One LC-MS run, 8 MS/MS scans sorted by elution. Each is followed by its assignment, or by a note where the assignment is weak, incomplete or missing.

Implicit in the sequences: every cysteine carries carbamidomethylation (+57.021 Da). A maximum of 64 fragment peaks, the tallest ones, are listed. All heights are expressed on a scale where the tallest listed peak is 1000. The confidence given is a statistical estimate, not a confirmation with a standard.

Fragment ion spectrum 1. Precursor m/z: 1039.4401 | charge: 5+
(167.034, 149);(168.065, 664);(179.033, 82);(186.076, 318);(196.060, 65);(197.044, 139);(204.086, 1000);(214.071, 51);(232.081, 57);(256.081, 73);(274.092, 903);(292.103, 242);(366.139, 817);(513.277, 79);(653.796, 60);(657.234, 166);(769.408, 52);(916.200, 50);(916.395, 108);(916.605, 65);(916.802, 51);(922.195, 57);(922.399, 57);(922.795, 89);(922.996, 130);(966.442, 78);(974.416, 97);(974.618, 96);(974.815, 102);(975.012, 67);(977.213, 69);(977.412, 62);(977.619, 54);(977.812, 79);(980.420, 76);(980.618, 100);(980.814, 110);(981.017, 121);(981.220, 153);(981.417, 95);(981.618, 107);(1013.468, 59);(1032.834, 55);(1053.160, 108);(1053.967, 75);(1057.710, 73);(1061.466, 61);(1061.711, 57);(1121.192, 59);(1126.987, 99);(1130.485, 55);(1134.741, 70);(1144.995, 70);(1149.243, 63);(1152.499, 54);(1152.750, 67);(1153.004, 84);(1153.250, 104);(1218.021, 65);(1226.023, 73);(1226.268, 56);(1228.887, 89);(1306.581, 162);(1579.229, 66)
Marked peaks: no ion series assigned
Peptide matches: none found

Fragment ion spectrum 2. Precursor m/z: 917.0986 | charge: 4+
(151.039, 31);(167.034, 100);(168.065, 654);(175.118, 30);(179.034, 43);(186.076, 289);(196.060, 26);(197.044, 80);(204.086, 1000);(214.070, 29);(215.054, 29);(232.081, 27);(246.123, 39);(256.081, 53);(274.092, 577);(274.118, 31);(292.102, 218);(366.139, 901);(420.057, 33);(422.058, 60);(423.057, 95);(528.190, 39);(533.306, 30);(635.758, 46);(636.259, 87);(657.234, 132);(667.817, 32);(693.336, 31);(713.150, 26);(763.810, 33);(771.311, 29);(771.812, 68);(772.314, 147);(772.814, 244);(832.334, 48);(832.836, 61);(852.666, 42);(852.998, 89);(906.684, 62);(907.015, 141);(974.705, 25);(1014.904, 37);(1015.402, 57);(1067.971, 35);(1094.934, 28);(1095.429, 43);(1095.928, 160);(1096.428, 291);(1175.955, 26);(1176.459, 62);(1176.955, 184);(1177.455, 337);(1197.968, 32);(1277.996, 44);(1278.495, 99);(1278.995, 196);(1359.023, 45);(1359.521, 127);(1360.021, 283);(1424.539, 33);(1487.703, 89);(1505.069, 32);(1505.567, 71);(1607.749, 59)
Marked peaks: no ion series assigned
Peptide matches: unidentified

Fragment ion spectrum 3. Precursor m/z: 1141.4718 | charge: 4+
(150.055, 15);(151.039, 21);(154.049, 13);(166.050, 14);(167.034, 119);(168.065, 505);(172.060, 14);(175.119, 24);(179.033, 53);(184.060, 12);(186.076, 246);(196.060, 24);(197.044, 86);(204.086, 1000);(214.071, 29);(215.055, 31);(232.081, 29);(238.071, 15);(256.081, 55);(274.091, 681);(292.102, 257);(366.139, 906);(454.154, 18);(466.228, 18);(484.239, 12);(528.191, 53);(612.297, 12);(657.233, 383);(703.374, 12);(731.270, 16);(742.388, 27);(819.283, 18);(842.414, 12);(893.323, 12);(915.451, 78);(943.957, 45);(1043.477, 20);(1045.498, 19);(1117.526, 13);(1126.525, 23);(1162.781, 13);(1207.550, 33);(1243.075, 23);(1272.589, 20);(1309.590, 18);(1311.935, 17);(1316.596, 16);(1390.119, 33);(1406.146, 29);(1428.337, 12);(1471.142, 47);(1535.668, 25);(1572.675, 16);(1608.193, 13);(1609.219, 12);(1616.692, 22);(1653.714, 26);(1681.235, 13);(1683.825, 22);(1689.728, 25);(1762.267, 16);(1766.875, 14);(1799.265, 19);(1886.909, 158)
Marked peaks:
- 204.086: oxonium HexNAc
- 366.139: oxonium HexHexNAc
- 274.091: oxonium NeuAc-H2O
- 168.065: oxonium HexNAc-2H2O
- 657.233: oxonium HexHexNAcNeuAc
- 292.102: oxonium NeuAc
- 186.076: oxonium HexNAc-H2O
- 1886.909: Y1
- 528.191: oxonium Hex2HexNAc
- 943.957: Y1^2
- 1207.550: Y4^2
- 742.388: y5
- 175.119: y1
- 1126.525: Y3^2
- 1683.825: Y0
- 1272.589: y10
- 1043.477: y8
- 1045.498: Y2^2
- 842.414: Y0^2
Peptide matches: {"LANLTQGEDQYYLR, glycosylated (about 2879 Da of glycan, composition uncertain)": "90%"}

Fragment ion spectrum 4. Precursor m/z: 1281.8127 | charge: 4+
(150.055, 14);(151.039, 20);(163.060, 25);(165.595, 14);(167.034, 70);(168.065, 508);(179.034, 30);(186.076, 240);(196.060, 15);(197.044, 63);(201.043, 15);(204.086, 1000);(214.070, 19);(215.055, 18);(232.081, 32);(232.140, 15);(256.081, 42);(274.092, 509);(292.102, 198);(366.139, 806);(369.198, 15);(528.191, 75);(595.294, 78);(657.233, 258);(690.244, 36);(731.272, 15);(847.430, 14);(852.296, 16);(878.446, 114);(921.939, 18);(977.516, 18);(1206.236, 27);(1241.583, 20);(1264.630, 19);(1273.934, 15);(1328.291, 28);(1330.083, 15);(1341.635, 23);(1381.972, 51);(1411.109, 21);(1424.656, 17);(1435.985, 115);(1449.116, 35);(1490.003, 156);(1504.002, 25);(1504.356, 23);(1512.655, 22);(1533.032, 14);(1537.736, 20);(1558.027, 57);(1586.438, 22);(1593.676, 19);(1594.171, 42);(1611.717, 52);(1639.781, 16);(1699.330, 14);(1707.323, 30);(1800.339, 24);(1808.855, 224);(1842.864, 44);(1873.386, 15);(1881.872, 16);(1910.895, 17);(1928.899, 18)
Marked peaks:
- 204.086: oxonium HexNAc
- 366.139: oxonium HexHexNAc
- 274.092: oxonium NeuAc-H2O
- 168.065: oxonium HexNAc-2H2O
- 657.233: oxonium HexHexNAcNeuAc
- 186.076: oxonium HexNAc-H2O
- 1808.855: Y1^2
- 292.102: oxonium NeuAc
- 1435.985: Y5^3
- 878.446: y8
- 595.294: y5
- 528.191: oxonium Hex2HexNAc
- 1381.972: Y4^3
- 1707.323: Y0^2
- 1206.236: Y1^3
- 1341.635: y25^2
- 1537.736: y14
- 1241.583: y23^2
- 1264.630: y12
- 977.516: y9
- 1424.656: y13
- 1881.872: y17
- 1273.934: Y2^3
- 369.198: y3
- 232.140: y2
Peptide matches: {"SLGNVNFTVSAEALESQELCGTEVPSVPEHGR, glycosylated (about 1711 Da of glycan, composition uncertain)": "90%"}

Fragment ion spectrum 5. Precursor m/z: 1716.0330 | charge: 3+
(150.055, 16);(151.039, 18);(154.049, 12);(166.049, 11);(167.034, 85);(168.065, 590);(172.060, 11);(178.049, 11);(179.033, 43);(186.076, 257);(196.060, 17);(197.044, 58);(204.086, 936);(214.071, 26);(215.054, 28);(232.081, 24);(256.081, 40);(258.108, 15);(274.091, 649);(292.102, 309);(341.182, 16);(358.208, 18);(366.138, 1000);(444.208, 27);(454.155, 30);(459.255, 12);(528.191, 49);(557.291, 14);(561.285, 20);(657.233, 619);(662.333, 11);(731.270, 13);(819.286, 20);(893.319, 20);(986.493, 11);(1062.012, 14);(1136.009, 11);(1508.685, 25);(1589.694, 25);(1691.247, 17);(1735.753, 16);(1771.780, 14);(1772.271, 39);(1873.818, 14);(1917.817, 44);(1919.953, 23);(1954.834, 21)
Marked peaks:
- 366.138: oxonium HexHexNAc
- 204.086: oxonium HexNAc
- 274.091: oxonium NeuAc-H2O
- 657.233: oxonium HexHexNAcNeuAc
- 168.065: oxonium HexNAc-2H2O
- 292.102: oxonium NeuAc
- 186.076: oxonium HexNAc-H2O
- 528.191: oxonium Hex2HexNAc
- 444.208: b4
- 1919.953: Y0
- 358.208: y3
- 341.182: y3-17
- 258.108: internal QE
- 557.291: b5
- 1062.012: Y1^2
- 459.255: y4
- 986.493: b9-18
Peptide matches: {"SVQEIQATFFYFTPN[Glycan:HexNAc6Hex7NeuAc3]K": "90%"}

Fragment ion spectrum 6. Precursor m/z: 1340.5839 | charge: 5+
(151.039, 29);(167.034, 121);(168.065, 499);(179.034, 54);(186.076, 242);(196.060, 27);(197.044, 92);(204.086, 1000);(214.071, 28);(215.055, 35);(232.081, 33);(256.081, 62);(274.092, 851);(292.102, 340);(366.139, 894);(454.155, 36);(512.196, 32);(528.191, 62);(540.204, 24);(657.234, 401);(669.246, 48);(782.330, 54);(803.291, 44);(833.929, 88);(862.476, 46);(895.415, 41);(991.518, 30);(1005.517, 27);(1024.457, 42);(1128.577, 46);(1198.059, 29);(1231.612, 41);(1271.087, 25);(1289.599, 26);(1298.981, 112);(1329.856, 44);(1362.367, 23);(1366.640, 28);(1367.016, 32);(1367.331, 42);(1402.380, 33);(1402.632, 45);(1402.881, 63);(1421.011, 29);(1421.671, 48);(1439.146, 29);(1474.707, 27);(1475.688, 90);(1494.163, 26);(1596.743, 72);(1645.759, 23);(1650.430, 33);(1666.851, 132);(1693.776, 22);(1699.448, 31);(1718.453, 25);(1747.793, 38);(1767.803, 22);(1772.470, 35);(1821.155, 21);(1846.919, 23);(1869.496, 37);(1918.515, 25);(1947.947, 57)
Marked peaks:
- 204.086: oxonium HexNAc
- 366.139: oxonium HexHexNAc
- 274.092: oxonium NeuAc-H2O
- 168.065: oxonium HexNAc-2H2O
- 657.234: oxonium HexHexNAcNeuAc
- 292.102: oxonium NeuAc
- 186.076: oxonium HexNAc-H2O
- 1666.851: y14
- 1298.981: Y1^3
- 833.929: y14^2
- 528.191: oxonium Hex2HexNAc
- 1947.947: Y1^2
- 782.330: b7
- 669.246: b6
- 862.476: y7
- 1128.577: y9
- 1024.457: b9
- 895.415: b8
- 512.196: oxonium HexHexNAcFuc
- 991.518: y8
- 1005.517: y17^2
- 1474.707: Y4^3
- 540.204: b5
Peptide matches: {"ADTHDEILEGLNFN[Glycan:HexNAc5Hex6Fuc1NeuAc3]LTEIPEAQIHEGFQELLR": "90%"}

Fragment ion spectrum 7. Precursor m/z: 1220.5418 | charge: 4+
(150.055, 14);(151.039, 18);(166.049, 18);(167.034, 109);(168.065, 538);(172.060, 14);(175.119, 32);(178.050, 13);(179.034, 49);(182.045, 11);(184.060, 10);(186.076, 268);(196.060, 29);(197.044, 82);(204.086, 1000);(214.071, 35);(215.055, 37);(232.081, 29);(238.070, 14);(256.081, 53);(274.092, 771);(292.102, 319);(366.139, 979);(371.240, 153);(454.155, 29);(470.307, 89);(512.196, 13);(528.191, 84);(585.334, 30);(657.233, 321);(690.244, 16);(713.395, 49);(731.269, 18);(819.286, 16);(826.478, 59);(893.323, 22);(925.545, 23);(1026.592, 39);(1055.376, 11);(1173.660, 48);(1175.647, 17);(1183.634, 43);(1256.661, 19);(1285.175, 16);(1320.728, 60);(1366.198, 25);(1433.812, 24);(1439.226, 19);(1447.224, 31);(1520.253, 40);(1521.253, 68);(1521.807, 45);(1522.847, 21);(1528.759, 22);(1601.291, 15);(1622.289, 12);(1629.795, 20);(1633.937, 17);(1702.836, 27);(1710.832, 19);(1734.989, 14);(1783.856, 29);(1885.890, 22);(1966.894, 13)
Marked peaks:
- 204.086: oxonium HexNAc
- 366.139: oxonium HexHexNAc
- 274.092: oxonium NeuAc-H2O
- 168.065: oxonium HexNAc-2H2O
- 657.233: oxonium HexHexNAcNeuAc
- 292.102: oxonium NeuAc
- 186.076: oxonium HexNAc-H2O
- 371.240: y3
- 470.307: y4
- 528.191: oxonium Hex2HexNAc
- 1320.728: y11
- 826.478: y7
- 713.395: y6
- 1173.660: y10
- 1183.634: Y1^2
- 1026.592: y9
- 175.119: y1
- 1447.224: Y4^2
- 585.334: y5
- 1366.198: Y3^2
- 1433.812: y12
- 925.545: y8
- 1256.661: Y1+Fuc^2
- 1633.937: y14
- 1285.175: Y2^2
- 1734.989: y15
- 512.196: oxonium HexHexNAcFuc
Peptide matches: {"VSN[Glycan:HexNAc5Hex6Fuc1NeuAc2]QTLSLFFTVLQDVPVR": "90%"}

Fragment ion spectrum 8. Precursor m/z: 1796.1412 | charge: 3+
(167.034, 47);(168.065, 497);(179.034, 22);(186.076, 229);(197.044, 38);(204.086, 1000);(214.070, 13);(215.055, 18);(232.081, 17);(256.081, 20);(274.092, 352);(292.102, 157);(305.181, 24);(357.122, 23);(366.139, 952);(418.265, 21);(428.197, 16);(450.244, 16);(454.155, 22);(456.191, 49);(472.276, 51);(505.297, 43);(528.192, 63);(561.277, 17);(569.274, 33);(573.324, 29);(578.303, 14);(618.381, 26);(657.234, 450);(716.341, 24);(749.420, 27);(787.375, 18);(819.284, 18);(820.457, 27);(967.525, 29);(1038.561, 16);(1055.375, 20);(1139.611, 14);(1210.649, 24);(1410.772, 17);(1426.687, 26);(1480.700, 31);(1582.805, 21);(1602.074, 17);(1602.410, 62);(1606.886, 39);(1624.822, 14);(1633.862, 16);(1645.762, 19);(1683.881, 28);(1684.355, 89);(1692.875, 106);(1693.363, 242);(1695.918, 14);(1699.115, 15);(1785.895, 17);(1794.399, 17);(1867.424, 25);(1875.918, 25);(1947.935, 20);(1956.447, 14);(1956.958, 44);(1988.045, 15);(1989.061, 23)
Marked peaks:
- 204.086: oxonium HexNAc
- 366.139: oxonium HexHexNAc
- 168.065: oxonium HexNAc-2H2O
- 657.234: oxonium HexHexNAcNeuAc
- 274.092: oxonium NeuAc-H2O
- 186.076: oxonium HexNAc-H2O
- 292.102: oxonium NeuAc
- 528.192: oxonium Hex2HexNAc
- 1956.958: Y4^2+i
- 505.297: y5
- 1606.886: y16
- 967.525: y9
- 820.457: y8
- 749.420: y7
- 618.381: y6
- 305.181: y3
- 1210.649: y12
- 1989.061: y19+i
- 418.265: y4
- 1410.772: y14
- 1794.399: Y2^2
- 561.277: b5-17
- 1038.561: y10
- 450.244: b4
- 1988.045: y19
- 1139.611: y11
- 1956.447: Y4^2
- 578.303: b5
Peptide matches: {"QLAHQSN[Glycan:HexNAc4Hex5NeuAc2]STNIFFSPVSIATAFAMLSLGTK": "90%"}

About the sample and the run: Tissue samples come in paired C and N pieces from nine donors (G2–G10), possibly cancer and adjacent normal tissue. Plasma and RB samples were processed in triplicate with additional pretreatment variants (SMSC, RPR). Sample details: material: plasma. The protease used was trypsin. Which fragmentation method? HCD.